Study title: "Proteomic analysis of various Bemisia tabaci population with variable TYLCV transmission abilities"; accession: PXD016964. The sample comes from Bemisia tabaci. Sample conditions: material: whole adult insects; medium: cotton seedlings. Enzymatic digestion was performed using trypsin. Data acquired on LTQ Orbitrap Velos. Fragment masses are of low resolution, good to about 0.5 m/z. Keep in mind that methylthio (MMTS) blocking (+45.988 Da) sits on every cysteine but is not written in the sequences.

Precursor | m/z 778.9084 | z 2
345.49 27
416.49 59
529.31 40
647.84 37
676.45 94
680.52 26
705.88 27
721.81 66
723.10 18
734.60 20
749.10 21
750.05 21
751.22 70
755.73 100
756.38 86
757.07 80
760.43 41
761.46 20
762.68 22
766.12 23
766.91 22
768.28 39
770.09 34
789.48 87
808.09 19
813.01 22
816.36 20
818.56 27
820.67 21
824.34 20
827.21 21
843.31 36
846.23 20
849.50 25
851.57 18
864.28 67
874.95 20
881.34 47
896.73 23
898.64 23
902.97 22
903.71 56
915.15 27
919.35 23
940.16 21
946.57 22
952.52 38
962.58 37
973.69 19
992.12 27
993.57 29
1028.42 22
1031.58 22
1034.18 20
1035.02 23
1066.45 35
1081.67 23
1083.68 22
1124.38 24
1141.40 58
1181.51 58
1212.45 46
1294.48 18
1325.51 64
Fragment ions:
529.31,y5
676.45,y6 +F
789.48,y7 +I
952.52,y8 +Y
1066.45,y9 +N
1181.51,y10 +D
1294.48,y11 +L
647.84,y11²⁺
721.81,y12²⁺ +F
768.28,b6
881.34,b7 +I
1028.42,b8 +F
1141.40,b9 +L
1212.45,b10 +A
1325.51,b11 +I
1124.38,b9-NH3
770.09,p-H2O²⁺
Leading candidate: DFLDNYIFLAIGR
Estimated confidence: near certain, 99%
PTMs: none
Elemental formula: C74H109N17O20
Matched intensity: 36%
Backbone bonds with an ion: 11 of 12
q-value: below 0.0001
Order not fixed by the main ion series: G12-R13